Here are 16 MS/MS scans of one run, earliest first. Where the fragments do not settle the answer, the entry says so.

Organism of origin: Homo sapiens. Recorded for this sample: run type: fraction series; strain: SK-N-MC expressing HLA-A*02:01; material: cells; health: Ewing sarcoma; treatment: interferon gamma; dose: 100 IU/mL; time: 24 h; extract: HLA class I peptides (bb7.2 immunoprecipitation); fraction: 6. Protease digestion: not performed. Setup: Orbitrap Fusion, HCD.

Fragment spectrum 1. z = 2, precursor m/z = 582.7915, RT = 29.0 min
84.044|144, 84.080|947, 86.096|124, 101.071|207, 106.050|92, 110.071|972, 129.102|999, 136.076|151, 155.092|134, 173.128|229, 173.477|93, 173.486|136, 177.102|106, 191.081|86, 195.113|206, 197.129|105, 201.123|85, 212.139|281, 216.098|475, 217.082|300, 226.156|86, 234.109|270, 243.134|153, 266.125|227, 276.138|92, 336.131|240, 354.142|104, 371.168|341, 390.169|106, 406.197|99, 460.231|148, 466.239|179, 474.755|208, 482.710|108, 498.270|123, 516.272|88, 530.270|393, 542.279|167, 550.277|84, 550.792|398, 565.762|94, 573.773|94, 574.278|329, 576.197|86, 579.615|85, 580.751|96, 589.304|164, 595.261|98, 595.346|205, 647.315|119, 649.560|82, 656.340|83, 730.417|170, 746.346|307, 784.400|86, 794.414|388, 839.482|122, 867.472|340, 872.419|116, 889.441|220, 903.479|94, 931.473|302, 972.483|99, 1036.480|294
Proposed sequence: KM(ox)LEYLHQS, 0.99
PTMs: oxidation on M2 | Stretches of unproven order: L3-E4, Y5-L6
Interpreted peaks:
  84.044 Imm-E-H2O
  84.080 Imm-K-NH3
  86.096 Imm-L/I
  101.071 Imm-Q
  106.050 y1
  110.071 Imm-H
  136.076 Imm-Y
  212.139 b2-CH4SO
  216.098 y2-H2O
  217.082 y2-NH3
  234.109 y2
  276.138 b2
  354.142 y3-NH3
  371.168 y3
  390.169 int M(ox)LE
  406.197 int LEY
  466.239 b7++
  530.270 b8++
  550.792 parent-CH4SO++
  574.278 parent-NH3++
  647.315 y5
  730.417 b6-CH4SO
  794.414 b6
  867.472 b7-CH4SO
  872.419 y7-NH3
  889.441 y7
  903.479 a7
  931.473 b7
  972.483 y8-CH4SO
  1036.480 y8

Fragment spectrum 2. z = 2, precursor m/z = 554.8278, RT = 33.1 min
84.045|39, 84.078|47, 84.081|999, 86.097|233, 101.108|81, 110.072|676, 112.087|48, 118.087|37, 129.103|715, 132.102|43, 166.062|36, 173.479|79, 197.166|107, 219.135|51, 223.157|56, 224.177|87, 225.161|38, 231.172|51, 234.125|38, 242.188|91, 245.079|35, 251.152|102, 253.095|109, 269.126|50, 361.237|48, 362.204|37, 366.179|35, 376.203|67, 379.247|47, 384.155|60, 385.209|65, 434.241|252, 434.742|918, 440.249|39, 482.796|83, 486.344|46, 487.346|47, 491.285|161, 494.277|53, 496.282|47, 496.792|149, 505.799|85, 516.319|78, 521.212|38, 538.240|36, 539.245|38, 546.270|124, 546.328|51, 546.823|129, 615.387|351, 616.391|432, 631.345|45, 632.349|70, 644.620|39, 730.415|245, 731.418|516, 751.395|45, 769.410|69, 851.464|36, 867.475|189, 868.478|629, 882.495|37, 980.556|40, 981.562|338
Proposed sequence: KLHDERVLV, 0.99
PTMs: none | Stretches of unproven order: R6-V7
Interpreted peaks:
  84.045 Imm-E-H2O
  84.081 Imm-K-NH3
  86.097 Imm-L/I
  101.108 a1
  110.072 Imm-H
  112.087 Imm-R-NH3
  118.087 y1
  224.177 b2-H2O
  225.161 b2-NH3
  231.172 y2
  242.188 b2
  361.237 b3-H2O
  366.179 int LHD
  379.247 b3
  434.241 y7++
  486.344 y4
  494.277 b4
  538.240 int HDER
  615.387 y5
  730.415 y6
  867.475 y7
  980.556 y8

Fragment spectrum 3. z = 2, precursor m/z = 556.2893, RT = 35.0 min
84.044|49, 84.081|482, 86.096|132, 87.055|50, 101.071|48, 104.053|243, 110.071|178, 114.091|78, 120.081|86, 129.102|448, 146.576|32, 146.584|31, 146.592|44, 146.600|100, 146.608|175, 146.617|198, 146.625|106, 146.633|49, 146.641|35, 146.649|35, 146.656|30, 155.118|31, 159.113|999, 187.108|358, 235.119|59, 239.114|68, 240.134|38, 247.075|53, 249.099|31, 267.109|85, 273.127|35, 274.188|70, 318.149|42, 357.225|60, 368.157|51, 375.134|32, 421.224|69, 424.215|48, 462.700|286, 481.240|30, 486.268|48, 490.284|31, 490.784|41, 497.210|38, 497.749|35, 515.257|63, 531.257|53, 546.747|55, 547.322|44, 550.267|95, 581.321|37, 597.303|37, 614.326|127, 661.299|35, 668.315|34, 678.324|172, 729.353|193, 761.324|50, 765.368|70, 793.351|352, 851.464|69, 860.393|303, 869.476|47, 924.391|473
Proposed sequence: KAFPHHEFV, 0.90
PTMs: none | Stretches of unproven order: K1-F3, H6-E7
Interpreted peaks:
  84.044 Imm-E-H2O
  84.081 Imm-K-NH3
  110.071 Imm-H
  120.081 Imm-F
  424.215 b7++
  497.749 b8++
  531.257 y4
  581.321 b5
  668.315 y5
  765.368 y6
Probable co-eluting peptide: SVMDQEM(ox)RV [z=2] - b2 187.108, y2 274.188, b3 318.149, y3 421.224, y4 550.267, y5 678.324, y6 793.351, y7 924.391

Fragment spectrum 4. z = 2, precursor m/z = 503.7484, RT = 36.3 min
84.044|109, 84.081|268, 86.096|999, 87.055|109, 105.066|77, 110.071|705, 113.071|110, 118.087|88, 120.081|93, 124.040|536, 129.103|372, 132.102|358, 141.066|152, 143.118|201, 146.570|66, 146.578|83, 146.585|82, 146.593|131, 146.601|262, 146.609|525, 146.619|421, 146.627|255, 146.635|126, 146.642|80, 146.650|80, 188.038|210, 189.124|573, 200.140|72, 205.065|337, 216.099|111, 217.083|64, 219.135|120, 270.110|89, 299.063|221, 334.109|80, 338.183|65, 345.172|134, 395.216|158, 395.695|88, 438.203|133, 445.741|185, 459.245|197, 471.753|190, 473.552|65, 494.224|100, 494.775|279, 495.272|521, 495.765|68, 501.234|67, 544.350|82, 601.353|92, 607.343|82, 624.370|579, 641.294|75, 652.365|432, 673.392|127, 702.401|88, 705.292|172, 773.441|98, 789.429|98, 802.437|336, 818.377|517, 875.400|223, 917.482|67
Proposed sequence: GM(ox)EEKNIGL, 0.99
PTMs: oxidation on M2 | Stretches of unproven order: G1-M2, K5-N6
Interpreted peaks:
  84.044 Imm-E-H2O
  84.081 Imm-K-NH3
  86.096 Imm-L/I
  87.055 Imm-N
  132.102 y1
  141.066 b2-CH4SO
  189.124 y2
  205.065 b2
  270.110 b3-CH4SO
  334.109 b3
  438.203 b8++
  471.753 parent-CH4SO++
  501.234 int EEKN
  544.350 y5
  641.294 b6-CH4SO
  673.392 y6
  705.292 b6
  802.437 y7
  818.377 b7
  875.400 b8

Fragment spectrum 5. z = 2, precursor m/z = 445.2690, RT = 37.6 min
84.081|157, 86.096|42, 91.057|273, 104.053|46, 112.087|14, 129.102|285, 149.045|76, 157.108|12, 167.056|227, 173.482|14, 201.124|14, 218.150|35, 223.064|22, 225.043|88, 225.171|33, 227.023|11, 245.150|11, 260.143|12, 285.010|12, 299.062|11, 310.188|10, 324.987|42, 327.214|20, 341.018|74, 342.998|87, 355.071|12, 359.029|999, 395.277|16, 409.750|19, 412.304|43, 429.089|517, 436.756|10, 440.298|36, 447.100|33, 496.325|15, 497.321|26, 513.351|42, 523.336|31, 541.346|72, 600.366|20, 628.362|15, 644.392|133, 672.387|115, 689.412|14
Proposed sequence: RLGITMKA, 0.90
PTMs: none | Stretches of unproven order: R1-G3, K7-A8
Interpreted peaks:
  84.081 Imm-K-NH3
  86.096 Imm-L/I
  104.053 Imm-M
  112.087 Imm-R-NH3
  201.124 y2-NH3
  218.150 y2
  310.188 b3-NH3
  327.214 b3
  412.304 a4
  436.756 parent-NH3++
  440.298 b4
  513.351 a5
  523.336 b5-H2O
  541.346 b5
  644.392 a6
  672.387 b6

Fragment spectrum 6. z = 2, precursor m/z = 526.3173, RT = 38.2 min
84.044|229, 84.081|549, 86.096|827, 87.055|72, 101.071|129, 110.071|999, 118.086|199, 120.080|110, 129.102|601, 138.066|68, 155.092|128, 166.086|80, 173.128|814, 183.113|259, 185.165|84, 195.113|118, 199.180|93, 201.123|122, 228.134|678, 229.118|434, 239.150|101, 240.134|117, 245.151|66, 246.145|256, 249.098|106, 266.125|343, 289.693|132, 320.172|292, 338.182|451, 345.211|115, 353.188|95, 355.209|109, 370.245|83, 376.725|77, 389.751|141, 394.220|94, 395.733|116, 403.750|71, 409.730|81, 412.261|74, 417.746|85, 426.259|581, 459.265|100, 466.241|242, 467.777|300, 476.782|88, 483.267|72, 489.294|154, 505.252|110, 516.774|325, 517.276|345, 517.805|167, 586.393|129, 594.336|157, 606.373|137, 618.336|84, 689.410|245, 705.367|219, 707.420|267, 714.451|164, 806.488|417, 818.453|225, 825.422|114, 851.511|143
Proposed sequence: SLHQKLVQV, 0.99
PTMs: none | Stretches of unproven order: S1-L2
Interpreted peaks:
  84.044 Imm-Q-NH3
  84.081 Imm-K-NH3
  86.096 Imm-L/I
  101.071 Imm-Q
  110.071 Imm-H
  118.086 y1
  173.128 a2
  183.113 b2-H2O
  201.123 b2
  228.134 y2-H2O
  229.118 y2-NH3
  246.145 y2
  266.125 int HQ
  320.172 b3-H2O
  338.182 b3
  345.211 y3
  370.245 int QKL
  394.220 int HQK
  403.750 b7++
  417.746 y7-NH3++
  426.259 y7++
  459.265 b8-NH3++
  466.241 b4
  467.777 b8++
  517.805 parent-NH3++
  586.393 y5
  594.336 b5
  689.410 b6-H2O
  707.420 b6
  714.451 y6
  806.488 b7
  851.511 y7

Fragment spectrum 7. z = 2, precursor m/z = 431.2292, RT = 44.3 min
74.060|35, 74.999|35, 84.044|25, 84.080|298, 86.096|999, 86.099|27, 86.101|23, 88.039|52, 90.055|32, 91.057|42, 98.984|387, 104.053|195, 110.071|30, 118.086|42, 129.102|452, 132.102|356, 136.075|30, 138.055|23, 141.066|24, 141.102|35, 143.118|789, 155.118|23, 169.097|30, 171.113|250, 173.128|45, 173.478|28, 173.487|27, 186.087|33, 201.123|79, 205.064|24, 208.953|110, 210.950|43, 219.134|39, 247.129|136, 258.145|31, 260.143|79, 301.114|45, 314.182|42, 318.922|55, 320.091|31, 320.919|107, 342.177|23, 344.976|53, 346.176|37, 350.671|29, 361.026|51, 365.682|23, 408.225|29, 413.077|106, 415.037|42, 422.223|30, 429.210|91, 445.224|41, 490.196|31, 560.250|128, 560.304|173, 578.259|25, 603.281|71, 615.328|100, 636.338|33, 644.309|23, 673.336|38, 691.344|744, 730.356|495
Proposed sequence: GLMKGGADL, 0.90
PTMs: none | Stretches of unproven order: G1-L2, K4-A7
Interpreted peaks:
  84.080 Imm-K-NH3
  86.096 Imm-L/I
  88.039 Imm-D
  104.053 Imm-M
  132.102 y1
  143.118 a2
  171.113 b2
  186.087 int GGA
  247.129 y2
  260.143 int MK
  301.114 int GGAD
  314.182 int KGGA
  346.176 y7++
  365.682 b8++
  422.223 parent-H2O++
  560.304 y6
  615.328 b7
  673.336 y7-H2O
  691.344 y7
  730.356 b8

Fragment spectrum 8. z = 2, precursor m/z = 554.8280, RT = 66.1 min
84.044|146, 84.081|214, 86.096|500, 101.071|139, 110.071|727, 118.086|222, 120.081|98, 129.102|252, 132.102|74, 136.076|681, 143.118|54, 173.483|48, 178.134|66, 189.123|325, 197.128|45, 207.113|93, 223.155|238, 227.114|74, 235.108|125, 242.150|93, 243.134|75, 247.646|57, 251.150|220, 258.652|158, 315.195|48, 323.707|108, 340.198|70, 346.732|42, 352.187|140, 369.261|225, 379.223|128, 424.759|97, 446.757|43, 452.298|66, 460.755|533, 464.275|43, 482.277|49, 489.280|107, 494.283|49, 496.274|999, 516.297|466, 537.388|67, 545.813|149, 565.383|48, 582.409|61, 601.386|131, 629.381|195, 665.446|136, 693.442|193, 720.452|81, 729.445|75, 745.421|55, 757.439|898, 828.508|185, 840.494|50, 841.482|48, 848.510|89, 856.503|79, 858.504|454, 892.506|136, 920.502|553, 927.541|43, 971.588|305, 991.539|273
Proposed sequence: HISRLLQEL, 0.50; or HLSRILQEL, 0.50
Interpreted peaks for the leading candidate:
  84.044 Imm-E-H2O
  86.096 Imm-L/I
  101.071 Imm-Q
  110.071 Imm-H
  132.102 y1
  223.155 a2
  243.134 y2-H2O
  247.646 b4++
  251.150 b2
  424.759 b7++
  489.280 b8++
  494.283 b4
  720.452 b6
  840.494 y7-H2O
  841.482 y7-NH3
  848.510 b7
  858.504 y7
  971.588 y8

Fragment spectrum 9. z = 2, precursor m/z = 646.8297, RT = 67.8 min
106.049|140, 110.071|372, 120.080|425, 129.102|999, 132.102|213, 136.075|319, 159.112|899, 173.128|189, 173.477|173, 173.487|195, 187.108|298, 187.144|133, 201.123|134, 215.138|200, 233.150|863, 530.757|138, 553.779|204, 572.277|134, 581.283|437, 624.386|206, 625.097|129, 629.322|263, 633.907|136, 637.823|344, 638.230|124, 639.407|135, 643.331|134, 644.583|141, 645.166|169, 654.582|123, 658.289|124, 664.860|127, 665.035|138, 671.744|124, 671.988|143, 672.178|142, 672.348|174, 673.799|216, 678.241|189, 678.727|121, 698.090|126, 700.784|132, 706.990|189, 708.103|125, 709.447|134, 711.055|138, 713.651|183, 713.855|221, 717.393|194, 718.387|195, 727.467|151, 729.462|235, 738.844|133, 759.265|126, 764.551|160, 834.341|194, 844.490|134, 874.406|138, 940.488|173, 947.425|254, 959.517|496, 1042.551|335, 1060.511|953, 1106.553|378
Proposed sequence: SVM(ox)DDNRLLTL, 0.99
PTMs: oxidation on M3 | Stretches of unproven order: S1-V2
Interpreted peaks:
  132.102 y1
  159.112 a2
  187.108 b2
  215.138 y2-H2O
  233.150 y2
  530.757 b9++
  553.779 y9++
  572.277 b10-H2O++
  581.283 b10++
  637.823 parent-H2O++
  678.241 b6
  729.462 y6
  834.341 b7
  844.490 y7
  947.425 b8
  959.517 y8
  1042.551 y9-CH4SO
  1060.511 b9
  1106.553 y9

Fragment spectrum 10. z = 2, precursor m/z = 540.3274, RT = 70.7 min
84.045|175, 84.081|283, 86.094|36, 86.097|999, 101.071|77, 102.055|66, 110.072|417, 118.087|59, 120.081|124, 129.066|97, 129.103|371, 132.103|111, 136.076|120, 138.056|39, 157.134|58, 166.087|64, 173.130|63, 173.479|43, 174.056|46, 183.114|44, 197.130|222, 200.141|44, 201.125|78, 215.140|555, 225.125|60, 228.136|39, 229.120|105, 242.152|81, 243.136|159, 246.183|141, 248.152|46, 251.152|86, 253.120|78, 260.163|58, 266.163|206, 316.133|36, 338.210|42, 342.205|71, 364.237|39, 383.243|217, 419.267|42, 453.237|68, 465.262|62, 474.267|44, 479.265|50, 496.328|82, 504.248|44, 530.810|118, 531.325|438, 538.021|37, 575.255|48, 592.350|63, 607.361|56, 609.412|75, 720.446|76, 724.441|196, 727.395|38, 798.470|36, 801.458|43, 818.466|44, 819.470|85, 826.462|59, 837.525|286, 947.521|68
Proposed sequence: EILDLIHKV, 0.99
PTMs: none | Stretches of unproven order: E1-I2
Interpreted peaks:
  84.045 Imm-E-H2O
  84.081 Imm-K-NH3
  86.097 Imm-L/I
  102.055 a1
  110.072 Imm-H
  118.087 y1
  201.125 int LD-CO
  215.140 a2
  225.125 b2-H2O
  229.120 int LD
  243.136 b2
  246.183 y2
  251.152 int IH
  266.163 int HK
  338.210 b3-H2O
  342.205 int ILD
  364.237 int LIH
  383.243 y3
  419.267 y7++
  453.237 b4-H2O
  479.265 int DLIH
  496.328 y4
  531.325 parent-H2O++
  609.412 y5
  724.441 y6
  837.525 y7

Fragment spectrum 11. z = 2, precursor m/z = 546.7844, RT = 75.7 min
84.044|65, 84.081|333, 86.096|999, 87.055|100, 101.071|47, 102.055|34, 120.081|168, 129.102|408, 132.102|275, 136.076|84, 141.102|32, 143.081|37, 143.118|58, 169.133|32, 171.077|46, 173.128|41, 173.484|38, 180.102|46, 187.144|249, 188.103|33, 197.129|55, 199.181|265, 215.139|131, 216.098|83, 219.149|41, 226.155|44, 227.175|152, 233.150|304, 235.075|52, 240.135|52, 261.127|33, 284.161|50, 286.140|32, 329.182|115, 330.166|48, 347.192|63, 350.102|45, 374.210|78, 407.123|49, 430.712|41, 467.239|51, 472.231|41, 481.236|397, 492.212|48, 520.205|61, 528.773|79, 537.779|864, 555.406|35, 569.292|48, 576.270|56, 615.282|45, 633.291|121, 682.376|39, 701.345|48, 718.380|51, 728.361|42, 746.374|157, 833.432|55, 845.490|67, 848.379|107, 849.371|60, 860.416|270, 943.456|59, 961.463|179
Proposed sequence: LLM(ox)SDGLNTL, 0.99
PTMs: oxidation on M3 | Stretches of unproven order: S4-D5
Interpreted peaks:
  86.096 Imm-L/I
  87.055 Imm-N
  132.102 y1
  188.103 int NT-CO
  199.181 a2
  215.139 y2-H2O
  216.098 int NT
  227.175 b2
  233.150 y2
  235.075 int M(ox)S
  261.127 int LM(ox)
  286.140 int DGL
  329.182 y3-H2O
  330.166 y3-NH3
  347.192 y3
  350.102 int M(ox)SD
  374.210 b3
  407.123 int M(ox)SDG
  537.779 parent-H2O++
  569.292 b6-CH4SO
  576.270 b5
  615.282 b6-H2O
  633.291 b6
  682.376 b7-CH4SO
  701.345 y7-H2O
  718.380 a7
  728.361 b7-H2O
  746.374 b7
  848.379 y8-H2O
  849.371 y8-NH3
  860.416 b8
  943.456 b9-H2O
  961.463 b9

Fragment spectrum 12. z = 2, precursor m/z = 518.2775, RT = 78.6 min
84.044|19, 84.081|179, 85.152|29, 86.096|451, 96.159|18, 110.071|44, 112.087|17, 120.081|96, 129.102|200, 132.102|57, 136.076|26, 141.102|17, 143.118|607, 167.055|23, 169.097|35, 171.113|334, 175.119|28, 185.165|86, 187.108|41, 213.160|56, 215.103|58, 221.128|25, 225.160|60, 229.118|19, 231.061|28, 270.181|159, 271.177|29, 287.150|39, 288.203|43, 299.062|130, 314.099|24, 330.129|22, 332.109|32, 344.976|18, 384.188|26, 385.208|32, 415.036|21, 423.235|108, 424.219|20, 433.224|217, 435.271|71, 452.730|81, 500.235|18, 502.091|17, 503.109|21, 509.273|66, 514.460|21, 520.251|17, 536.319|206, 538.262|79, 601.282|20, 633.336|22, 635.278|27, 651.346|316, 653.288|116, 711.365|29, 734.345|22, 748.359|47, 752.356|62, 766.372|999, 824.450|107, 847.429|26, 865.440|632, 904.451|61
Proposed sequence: GLVDDTFRI, 0.99
PTMs: none | Stretches of unproven order: G1-L2
Interpreted peaks:
  86.096 Imm-L/I
  112.087 Imm-R-NH3
  120.081 Imm-F
  132.102 y1
  143.118 a2
  171.113 b2
  185.165 int LV-CO
  187.108 int VD-CO
  213.160 int LV
  215.103 int VD
  231.061 int DD
  270.181 b3
  271.177 y2-NH3
  288.203 y2
  314.099 int DDT-H2O
  330.129 int VDD
  332.109 int DDT
  385.208 b4
  424.219 y7-H2O++
  433.224 y7++
  435.271 y3
  452.730 b8++
  500.235 b5
  509.273 parent-H2O++
  520.251 int DTFR
  536.319 y4
  601.282 b6
  633.336 y5-H2O
  651.346 y5
  766.372 y6
  847.429 y7-H2O
  865.440 y7
  904.451 b8

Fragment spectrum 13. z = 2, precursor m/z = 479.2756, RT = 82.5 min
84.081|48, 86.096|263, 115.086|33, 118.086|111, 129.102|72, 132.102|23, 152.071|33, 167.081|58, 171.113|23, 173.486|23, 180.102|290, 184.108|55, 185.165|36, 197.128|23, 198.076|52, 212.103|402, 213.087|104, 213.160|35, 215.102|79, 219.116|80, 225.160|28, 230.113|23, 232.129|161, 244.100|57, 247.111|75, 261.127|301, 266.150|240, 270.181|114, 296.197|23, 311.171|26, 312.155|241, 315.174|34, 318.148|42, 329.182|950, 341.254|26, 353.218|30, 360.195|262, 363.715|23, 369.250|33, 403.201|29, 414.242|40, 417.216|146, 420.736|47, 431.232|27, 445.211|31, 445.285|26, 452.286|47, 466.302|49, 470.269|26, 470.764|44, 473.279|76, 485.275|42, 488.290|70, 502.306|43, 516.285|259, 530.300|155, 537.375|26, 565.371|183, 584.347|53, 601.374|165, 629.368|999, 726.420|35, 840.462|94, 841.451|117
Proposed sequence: IM(ox)VIGVPNV, 0.99
PTMs: oxidation on M2 | Stretches of unproven order: I1-M2
Interpreted peaks:
  86.096 Imm-L/I
  118.086 y1
  171.113 int IG
  184.108 int PN-CO
  185.165 int VI-CO
  197.128 b2-CH4SO
  212.103 int PN
  213.160 int VI
  215.102 y2-NH3
  219.116 int M(ox)V-CO
  232.129 y2
  247.111 int M(ox)V
  261.127 b2
  270.181 int VIG
  296.197 b3-CH4SO
  311.171 y3-H2O
  312.155 y3-NH3
  329.182 y3
  360.195 b3
  369.250 int VIGV
  417.216 int M(ox)VIG
  445.285 a4
  466.302 b5-CH4SO
  470.269 parent-H2O++
  470.764 parent-NH3++
  473.279 b4
  485.275 y5
  502.306 a5
  530.300 b5
  565.371 b6-CH4SO
  601.374 a6
  629.368 b6
  726.420 b7
  840.462 b8

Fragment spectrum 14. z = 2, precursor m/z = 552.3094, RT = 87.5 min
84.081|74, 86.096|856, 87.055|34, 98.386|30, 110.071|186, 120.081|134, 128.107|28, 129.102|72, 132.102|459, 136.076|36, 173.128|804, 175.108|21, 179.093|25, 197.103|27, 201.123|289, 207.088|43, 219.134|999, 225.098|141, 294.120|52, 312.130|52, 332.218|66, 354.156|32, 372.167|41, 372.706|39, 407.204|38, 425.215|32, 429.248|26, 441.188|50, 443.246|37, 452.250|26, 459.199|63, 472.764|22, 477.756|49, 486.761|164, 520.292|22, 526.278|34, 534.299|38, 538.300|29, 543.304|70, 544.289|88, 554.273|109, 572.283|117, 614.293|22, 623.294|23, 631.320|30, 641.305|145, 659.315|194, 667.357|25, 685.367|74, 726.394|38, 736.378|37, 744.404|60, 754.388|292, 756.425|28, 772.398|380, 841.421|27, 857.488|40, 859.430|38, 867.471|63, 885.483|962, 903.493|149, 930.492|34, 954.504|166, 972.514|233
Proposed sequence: SLFSHSLISI, 0.99
PTMs: none | Stretches of unproven order: S1-L2, S4-H5
Interpreted peaks:
  86.096 Imm-L/I
  110.071 Imm-H
  120.081 Imm-F
  132.102 y1
  173.128 a2
  197.103 int SH-CO
  201.123 b2
  207.088 int SH-H2O
  219.134 y2
  225.098 int SH
  294.120 int SHS-H2O
  312.130 int SHS
  332.218 y3
  354.156 int FSH-H2O
  372.167 int FSH
  425.215 int SHSL
  443.246 b8++
  452.250 y8++
  459.199 int FSHS
  477.756 b9-H2O++
  486.761 b9++
  543.304 parent-H2O++
  544.289 a5
  554.273 b5-H2O
  572.283 b5
  631.320 a6
  641.305 b6-H2O
  659.315 b6
  744.404 a7
  754.388 b7-H2O
  756.425 y7
  772.398 b7
  857.488 a8
  867.471 b8-H2O
  885.483 b8
  903.493 y8
  954.504 b9-H2O
  972.514 b9

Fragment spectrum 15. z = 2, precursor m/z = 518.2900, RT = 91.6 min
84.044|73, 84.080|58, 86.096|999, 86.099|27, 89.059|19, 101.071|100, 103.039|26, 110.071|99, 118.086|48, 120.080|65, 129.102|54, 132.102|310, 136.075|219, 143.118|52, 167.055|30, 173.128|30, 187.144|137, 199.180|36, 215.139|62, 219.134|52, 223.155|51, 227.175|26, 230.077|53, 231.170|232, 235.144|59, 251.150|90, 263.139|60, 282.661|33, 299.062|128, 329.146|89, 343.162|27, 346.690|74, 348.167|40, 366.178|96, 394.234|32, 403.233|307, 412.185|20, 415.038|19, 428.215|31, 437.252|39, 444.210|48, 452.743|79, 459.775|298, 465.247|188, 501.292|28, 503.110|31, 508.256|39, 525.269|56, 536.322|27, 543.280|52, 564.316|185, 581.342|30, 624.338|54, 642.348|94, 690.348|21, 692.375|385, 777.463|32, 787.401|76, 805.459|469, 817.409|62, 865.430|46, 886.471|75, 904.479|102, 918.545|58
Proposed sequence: TINDVVYVI, 0.99
PTMs: none | Stretches of unproven order: T1-I2, N3-D4
Interpreted peaks:
  86.096 Imm-L/I
  132.102 y1
  136.075 Imm-Y
  187.144 a2
  215.139 b2
  231.170 y2
  329.146 int NDV
  343.162 int IND
  394.234 y3
  428.215 int NDVV
  444.210 b4
  525.269 b5-H2O
  543.280 b5
  624.338 b6-H2O
  642.348 b6
  787.401 b7-H2O
  886.471 b8-H2O
  904.479 b8

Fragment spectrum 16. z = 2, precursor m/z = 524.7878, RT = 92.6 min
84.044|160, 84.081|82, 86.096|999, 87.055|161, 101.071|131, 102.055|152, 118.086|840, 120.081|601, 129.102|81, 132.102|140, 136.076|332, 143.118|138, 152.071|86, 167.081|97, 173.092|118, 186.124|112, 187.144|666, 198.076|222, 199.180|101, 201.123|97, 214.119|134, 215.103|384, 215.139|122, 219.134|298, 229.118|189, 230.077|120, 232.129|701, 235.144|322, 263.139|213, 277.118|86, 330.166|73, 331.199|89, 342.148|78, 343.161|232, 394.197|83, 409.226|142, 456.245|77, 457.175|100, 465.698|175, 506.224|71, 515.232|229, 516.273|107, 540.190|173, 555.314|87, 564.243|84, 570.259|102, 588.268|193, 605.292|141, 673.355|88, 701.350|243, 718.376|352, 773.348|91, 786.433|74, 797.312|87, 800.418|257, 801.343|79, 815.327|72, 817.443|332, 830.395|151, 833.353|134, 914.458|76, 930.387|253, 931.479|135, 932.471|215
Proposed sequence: YVLDNLVNV, 0.99
PTMs: none | Stretches of unproven order: Y1-V2, D4-N5
Interpreted peaks:
  86.096 Imm-L/I
  87.055 Imm-N
  118.086 y1
  136.076 Imm-Y
  201.123 int LD-CO
  214.119 y2-H2O
  215.103 y2-NH3
  229.118 int LD
  230.077 int DN
  232.129 y2
  235.144 a2
  263.139 b2
  331.199 y3
  343.161 int LDN
  456.245 int LDNL
  516.273 parent-NH3++
  588.268 b5-NH3
  605.292 b5
  673.355 y6
  701.350 b6-NH3
  718.376 b6
  786.433 y7
  800.418 b7-NH3
  817.443 b7
  914.458 b8-NH3
  931.479 b8